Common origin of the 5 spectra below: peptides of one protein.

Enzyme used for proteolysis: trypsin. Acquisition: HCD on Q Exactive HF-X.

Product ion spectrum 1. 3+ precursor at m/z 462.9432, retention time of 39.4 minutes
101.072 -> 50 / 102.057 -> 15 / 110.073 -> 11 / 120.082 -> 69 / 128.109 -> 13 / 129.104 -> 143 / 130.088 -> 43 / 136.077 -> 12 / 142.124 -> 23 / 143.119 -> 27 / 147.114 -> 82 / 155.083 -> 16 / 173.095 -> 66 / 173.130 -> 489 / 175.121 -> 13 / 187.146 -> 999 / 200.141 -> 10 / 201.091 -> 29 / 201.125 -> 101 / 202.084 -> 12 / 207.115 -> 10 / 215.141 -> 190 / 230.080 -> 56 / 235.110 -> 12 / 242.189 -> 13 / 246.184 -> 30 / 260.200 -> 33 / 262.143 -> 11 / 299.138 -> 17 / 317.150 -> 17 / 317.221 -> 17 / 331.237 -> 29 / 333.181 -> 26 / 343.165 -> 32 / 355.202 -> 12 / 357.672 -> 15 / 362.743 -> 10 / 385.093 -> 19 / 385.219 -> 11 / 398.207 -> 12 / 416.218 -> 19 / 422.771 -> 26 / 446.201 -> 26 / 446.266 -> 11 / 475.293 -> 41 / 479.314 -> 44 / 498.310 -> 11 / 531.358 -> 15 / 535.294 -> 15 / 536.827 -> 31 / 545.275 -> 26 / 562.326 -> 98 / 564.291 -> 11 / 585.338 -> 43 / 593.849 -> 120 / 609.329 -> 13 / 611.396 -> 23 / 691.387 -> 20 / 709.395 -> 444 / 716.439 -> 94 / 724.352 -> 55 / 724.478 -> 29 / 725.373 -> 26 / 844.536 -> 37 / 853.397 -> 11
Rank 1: SLNDLKGQTVALK (confident, 99%)
Marked peaks: a2 173.130 | y1-H2O 129.104 | y11++ 593.849 | b2 201.125 | y7 716.439 | y1 147.114 | imm. Q 101.072 | y9++ 479.314 | y1-NH3 130.088 | y11-NH3++ 585.338 | y8 844.536 | y2 260.200 | internal LND 343.165 | y10++ 536.827 | y3 331.237 | y8++ 422.771 | y5 531.358 | y2-H2O 242.189
Probably co-isolated: TIFSGTAVK (2+), giving b2 215.141 | y2 246.184 | y3 317.221 | y5 475.293 | y6 562.326 | y7 709.395

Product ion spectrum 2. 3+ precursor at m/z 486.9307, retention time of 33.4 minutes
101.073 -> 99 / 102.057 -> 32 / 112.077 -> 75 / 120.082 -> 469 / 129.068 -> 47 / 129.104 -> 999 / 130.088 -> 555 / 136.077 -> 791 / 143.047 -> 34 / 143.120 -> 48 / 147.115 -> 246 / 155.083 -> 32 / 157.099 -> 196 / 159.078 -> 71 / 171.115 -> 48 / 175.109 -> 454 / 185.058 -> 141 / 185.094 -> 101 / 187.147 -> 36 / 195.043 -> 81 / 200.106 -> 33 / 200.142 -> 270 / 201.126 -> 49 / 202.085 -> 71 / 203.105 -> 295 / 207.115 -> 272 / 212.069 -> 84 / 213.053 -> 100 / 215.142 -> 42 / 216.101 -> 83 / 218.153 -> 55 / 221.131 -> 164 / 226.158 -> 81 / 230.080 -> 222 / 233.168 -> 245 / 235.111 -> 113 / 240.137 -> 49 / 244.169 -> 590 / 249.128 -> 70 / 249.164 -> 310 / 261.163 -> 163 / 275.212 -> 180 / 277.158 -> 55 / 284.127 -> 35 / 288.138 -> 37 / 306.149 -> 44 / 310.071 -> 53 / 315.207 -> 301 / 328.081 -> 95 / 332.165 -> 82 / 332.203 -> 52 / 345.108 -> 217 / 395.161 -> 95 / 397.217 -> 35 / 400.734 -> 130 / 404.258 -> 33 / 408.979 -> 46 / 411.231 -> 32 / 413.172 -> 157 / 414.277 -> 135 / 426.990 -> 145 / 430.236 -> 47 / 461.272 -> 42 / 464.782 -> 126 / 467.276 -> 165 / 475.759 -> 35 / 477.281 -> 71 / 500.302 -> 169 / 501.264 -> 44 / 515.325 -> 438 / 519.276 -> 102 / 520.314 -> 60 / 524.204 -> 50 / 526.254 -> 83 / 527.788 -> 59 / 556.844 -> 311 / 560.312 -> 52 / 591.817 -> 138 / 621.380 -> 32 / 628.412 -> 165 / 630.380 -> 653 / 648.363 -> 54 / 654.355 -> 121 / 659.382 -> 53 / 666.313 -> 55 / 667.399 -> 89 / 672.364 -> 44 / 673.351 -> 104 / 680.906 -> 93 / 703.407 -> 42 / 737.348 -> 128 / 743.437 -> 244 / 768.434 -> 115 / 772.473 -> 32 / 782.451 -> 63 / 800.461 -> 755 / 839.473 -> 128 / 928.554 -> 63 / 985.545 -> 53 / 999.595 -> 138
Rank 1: YLGASQATFSGTKK (confident, 99%)
Marked peaks: y1-H2O 129.104 | imm. Y 136.077 | y1-NH3 130.088 | imm. F 120.082 | a2 249.164 | y1 147.115 | y2 275.212 | y12++ 591.817 | y8 839.473 | y7 768.434 | y10-NH3++ 519.276 | imm. Q 101.073 | internal GAS 216.101 | y5 520.314 | y10++ 527.788 | b2 277.158 | y13++ 648.363 | y9-NH3++ 475.759 | y8-H2O++ 411.231
Probably co-isolated: DNDLTVAPK (2+), giving b2 230.080 | y2 244.169 | y3 315.207 | b3 345.108 | y4 414.277 | y5 515.325 | y6 628.412 | y7 743.437

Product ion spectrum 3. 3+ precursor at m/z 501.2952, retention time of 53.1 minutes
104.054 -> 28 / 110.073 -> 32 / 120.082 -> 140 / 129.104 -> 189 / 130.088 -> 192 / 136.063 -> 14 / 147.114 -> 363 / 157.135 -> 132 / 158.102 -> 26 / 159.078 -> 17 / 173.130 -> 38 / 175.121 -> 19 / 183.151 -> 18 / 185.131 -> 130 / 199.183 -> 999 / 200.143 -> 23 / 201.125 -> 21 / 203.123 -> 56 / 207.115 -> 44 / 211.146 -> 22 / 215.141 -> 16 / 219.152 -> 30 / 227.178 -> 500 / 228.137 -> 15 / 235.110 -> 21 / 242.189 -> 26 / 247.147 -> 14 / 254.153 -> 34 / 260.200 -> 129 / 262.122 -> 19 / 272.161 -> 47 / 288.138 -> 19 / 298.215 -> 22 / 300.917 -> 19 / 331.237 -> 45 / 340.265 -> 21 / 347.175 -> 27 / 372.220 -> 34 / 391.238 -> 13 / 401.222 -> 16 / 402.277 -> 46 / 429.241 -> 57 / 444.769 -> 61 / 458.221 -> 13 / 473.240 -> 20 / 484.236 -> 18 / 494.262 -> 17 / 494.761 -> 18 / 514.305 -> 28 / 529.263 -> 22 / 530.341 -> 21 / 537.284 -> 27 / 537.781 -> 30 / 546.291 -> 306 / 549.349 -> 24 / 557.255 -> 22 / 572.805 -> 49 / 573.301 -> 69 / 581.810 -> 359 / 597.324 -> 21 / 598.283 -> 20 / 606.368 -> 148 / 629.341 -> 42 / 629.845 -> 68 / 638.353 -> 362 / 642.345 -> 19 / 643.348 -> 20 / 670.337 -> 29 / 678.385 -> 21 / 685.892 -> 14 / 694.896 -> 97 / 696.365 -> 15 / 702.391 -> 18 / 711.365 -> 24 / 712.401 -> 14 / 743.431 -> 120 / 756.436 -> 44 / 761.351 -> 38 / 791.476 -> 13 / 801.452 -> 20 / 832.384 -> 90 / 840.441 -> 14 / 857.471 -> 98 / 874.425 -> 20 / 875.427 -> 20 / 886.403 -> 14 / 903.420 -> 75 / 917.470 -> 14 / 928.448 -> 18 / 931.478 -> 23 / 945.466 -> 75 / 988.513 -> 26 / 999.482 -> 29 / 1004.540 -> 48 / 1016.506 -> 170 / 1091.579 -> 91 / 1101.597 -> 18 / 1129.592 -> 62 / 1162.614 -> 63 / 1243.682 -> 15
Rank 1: ILLASFNHGFAAIK (confident, 99%)
Marked peaks: a2 199.183 | b2 227.178 | y1 147.114 | y12++ 638.353 | y11++ 581.810 | y10++ 546.291 | y1-NH3 130.088 | y1-H2O 129.104 | y6 606.368 | imm. F 120.082 | internal LA-CO 157.135 | internal LA 185.131 | y2 260.200 | y7 743.431 | y8 857.471 | y13++ 694.896 | y10 1091.579 | y11-NH3++ 573.301 | y12-NH3++ 629.845 | y11 1162.614 | y8++ 429.241 | y11-H2O++ 572.805 | y9 1004.540 | internal LAS 272.161 | y4 402.277 | y3 331.237 | internal SF-CO 207.115 | internal LAS-H2O 254.153 | y7++ 372.220 | imm. H 110.073 | y10-NH3++ 537.781 | y10-H2O++ 537.284 | internal GFAA 347.175 | y2-H2O 242.189 | y5 549.349 | internal LLA 298.215 | internal SF 235.110 | b3 340.265 | b13++ 678.385 | internal FN 262.122 | y9-NH3++ isotope 494.761 | y9-NH3++ 494.262 | internal AS 159.078 | y13-H2O++ 685.892 | y8-NH3 840.441

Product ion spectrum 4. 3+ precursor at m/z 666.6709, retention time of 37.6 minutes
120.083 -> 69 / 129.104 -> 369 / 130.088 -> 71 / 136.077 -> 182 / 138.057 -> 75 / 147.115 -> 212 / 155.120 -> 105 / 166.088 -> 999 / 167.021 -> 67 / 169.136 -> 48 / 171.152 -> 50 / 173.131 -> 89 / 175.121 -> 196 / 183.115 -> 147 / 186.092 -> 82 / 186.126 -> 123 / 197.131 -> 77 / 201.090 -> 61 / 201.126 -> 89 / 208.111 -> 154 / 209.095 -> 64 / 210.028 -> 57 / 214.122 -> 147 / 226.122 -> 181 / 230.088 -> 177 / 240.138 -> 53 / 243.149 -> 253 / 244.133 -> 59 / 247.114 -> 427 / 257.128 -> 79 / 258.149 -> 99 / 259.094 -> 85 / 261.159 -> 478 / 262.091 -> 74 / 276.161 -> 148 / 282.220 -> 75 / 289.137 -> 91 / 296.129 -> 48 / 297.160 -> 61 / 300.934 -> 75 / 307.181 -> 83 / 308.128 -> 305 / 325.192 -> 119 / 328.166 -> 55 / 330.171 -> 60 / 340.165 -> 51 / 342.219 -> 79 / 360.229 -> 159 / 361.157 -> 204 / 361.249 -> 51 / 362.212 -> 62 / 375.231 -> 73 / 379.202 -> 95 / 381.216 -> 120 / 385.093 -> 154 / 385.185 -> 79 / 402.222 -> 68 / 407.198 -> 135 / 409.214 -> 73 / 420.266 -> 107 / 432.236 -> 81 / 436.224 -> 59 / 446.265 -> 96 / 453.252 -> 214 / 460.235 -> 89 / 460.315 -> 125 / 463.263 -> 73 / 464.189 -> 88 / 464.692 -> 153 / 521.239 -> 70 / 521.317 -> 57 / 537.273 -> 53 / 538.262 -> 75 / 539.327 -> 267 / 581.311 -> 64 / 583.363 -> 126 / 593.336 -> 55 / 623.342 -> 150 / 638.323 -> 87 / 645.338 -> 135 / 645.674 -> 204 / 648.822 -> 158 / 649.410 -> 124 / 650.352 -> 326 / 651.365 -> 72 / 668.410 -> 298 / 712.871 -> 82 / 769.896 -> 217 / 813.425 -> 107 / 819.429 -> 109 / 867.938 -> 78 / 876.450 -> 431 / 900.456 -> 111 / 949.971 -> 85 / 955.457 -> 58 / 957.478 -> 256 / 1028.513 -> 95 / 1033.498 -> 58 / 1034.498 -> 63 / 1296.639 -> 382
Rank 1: VM[Oxidation]NVNKPGNAGSYGFAVEK (confident, 99%)
Marked peaks: y17++ 876.450 | b2 247.114 | y13 1296.639 | y1-H2O 129.104 | y6 650.352 | internal GSY 308.128 | y9 957.478 | y15++ 769.896 | y1 147.115 | b3 361.157 | precursor-CH4SO+++ isotope 645.674 | imm. Y 136.077 | y13++ 648.822 | y2 276.161 | b2-CH4SO 183.115 | precursor-CH4SO+++ 645.338 | y8 900.456 | y16++ 819.429 | y7 813.425 | y2-H2O 258.149 | y4 446.265 | y10 1028.513 | b4 460.235 | y18++ 949.971 | y14++ 712.871 | a4 432.236 | internal VNK 342.219 | y17-NH3++ 867.938 | y3 375.231 | y1-NH3 130.088 | imm. F 120.083 | b3-CH4SO 297.160 | internal NVN 328.166 | y5 593.336 | internal PGNA 340.165

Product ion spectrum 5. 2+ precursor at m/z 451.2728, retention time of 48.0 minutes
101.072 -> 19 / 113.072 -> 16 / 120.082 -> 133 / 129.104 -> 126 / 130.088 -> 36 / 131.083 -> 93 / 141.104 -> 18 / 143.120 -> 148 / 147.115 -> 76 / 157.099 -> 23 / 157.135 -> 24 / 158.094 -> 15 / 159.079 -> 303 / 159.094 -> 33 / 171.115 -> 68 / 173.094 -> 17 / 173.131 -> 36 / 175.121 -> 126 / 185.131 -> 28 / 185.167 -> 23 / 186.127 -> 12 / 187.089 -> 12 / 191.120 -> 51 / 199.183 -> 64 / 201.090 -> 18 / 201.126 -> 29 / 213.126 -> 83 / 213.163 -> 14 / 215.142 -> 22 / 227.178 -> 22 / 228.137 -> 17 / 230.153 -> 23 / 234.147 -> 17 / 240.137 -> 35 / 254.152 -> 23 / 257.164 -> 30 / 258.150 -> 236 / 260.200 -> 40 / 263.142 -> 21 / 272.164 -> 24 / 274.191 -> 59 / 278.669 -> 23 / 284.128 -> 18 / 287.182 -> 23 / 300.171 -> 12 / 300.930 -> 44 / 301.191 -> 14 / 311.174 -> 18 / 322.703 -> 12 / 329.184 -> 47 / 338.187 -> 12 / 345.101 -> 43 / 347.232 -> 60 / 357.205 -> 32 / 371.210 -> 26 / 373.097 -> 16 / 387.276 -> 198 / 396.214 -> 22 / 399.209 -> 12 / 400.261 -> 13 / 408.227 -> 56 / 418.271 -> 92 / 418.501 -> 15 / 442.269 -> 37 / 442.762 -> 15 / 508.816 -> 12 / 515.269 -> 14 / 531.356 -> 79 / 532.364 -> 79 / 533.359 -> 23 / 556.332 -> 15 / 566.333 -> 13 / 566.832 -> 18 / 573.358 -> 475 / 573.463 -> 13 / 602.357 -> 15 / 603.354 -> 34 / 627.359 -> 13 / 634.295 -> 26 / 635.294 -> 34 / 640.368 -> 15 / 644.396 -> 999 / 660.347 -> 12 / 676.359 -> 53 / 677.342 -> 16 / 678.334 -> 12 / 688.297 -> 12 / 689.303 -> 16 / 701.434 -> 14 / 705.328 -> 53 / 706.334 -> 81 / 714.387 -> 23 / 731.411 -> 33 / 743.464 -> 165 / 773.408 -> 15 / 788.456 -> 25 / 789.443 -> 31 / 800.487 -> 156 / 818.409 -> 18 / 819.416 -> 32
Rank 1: TGVAWIVR (confident, 99%)
Marked peaks: y5 644.396 | y4 573.358 | b2 159.079 | b3 258.150 | y3 387.276 | y6 743.464 | y7 800.487 | internal VA-CO 143.120 | y1 175.121 | internal GV-CO 129.104 | a2 131.083 | internal VA 171.115 | y2 274.191 | b4 329.184 | precursor-H2O++ 442.269 | b3-H2O 240.137 | imm. W 159.094 | y2-NH3 257.164 | internal AWI 371.210 | internal GV 157.099 | a3 230.153 | internal IV-CO 185.167 | y4++ 287.182 | y4-NH3++ 278.669 | b4-H2O 311.174 | internal GVA 228.137 | y4-NH3 556.332 | precursor-NH3++ 442.762 | y1-NH3 158.094 | internal IV 213.163 | b5 515.269 | a4 301.191 | y5++ 322.703

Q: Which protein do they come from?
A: ABC transporter substrate-binding protein/permease (KII88_01910, A0AB35FXG3, Leuconostoc gelidum).

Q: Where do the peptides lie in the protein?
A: TGVAWIVR (113-120), SLNDLKGQTVALK (127-139), VMNVNKPGNAGSYGFAVEK (199-217), ILLASFNHGFAAIK (222-235), YLGASQATFSGTKK (247-260).

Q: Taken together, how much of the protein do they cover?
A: In residues: 68 of 477, or 14%.